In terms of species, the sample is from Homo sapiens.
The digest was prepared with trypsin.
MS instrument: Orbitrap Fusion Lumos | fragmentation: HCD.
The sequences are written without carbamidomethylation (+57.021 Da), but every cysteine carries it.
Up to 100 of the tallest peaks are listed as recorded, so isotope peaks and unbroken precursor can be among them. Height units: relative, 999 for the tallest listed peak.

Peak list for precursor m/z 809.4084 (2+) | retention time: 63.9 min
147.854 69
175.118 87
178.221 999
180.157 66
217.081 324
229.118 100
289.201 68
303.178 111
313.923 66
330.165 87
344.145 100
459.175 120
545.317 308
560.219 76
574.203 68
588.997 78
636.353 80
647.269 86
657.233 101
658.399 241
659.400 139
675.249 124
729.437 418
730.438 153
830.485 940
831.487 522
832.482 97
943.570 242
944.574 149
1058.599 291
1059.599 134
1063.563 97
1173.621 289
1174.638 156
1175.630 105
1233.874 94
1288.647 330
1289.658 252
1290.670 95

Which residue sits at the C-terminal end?
Arginine, symbol R.

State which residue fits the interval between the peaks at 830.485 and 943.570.
The difference is 113.085, which corresponds to leucine or isoleucine (L/I), residue mass 113.084.

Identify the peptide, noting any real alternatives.
TDLDDDITALK(gg)QR
ID confidence: 0.99

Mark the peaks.
y1 175.118, y2 303.178, y3 545.317, y4 658.399, y5 729.437, y6 830.485, y7 943.570, y8 1058.599, y9 1173.621, y10 1288.647, b2 217.081, b3 330.165, b5 560.219, b6 675.249, b6-H2O 657.233, internal DL 229.118, internal DLD 344.145, internal DLDD 459.175, y4 isotope 659.400, y5 isotope 730.438, y6 isotope 831.487, y7 isotope 944.574, y8 isotope 1059.599, y10 isotope 1289.658, y10 2nd isotope 1290.670

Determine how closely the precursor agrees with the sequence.
The m/z should be 809.4076 in theory, so the error is +1.0 ppm.